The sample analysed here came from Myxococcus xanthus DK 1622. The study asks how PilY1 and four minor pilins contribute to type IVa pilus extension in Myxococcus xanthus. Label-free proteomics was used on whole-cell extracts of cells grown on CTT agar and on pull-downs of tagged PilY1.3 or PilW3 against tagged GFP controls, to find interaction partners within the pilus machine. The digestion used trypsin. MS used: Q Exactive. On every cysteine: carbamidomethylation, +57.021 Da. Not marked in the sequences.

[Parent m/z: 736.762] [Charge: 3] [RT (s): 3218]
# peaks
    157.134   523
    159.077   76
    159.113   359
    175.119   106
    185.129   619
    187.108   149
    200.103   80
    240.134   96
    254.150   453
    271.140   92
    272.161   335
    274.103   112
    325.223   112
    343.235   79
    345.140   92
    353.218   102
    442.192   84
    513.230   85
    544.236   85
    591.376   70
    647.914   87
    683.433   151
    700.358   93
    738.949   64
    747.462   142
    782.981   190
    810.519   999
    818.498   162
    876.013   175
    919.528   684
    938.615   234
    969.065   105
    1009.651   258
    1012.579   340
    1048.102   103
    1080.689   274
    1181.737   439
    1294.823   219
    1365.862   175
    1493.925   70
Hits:
1. IASVSDAAQALTAAKPGAALLLR (prob. 99%)
Modifications: none
Chemical formula: C97H170N28O30
Calculated monoisotopic mass: 2207.2638 Da
Share of listed intensity explained: 93%
Cleavages seen: 16 of 22
From protein: Protease DO family protein (MXAN_0934, Q1DDS8)
Residues: 459-481
Observed mass: 2207.264 Da
Stretches of unproven order: P16-L22
Annotation:
y8 810.519
y19(2+) 919.528
b2 185.129
a2 157.134
b3-18 254.150
y12 1181.737
internal SV-28 159.113
y21(2+) 1012.579
b3 272.161
y11 1080.689
y10 1009.651
y9 938.615
y13 1294.823
y16(2+) 782.981
y18(2+) 876.013
y14 1365.862
y17(2+) 818.498
y14(2+) 683.433
internal SV 187.108
y15(2+) 747.462
internal SDA 274.103
y1 175.119
y20(2+) 969.065
y22(2+) 1048.102
b4-18 353.218
internal AAQ 271.140
internal SDAA 345.140
y13(2+) 647.914
internal AQ 200.103
internal AS 159.077
y15 1493.925
y12(2+) 591.376
y15-17(2+) 738.949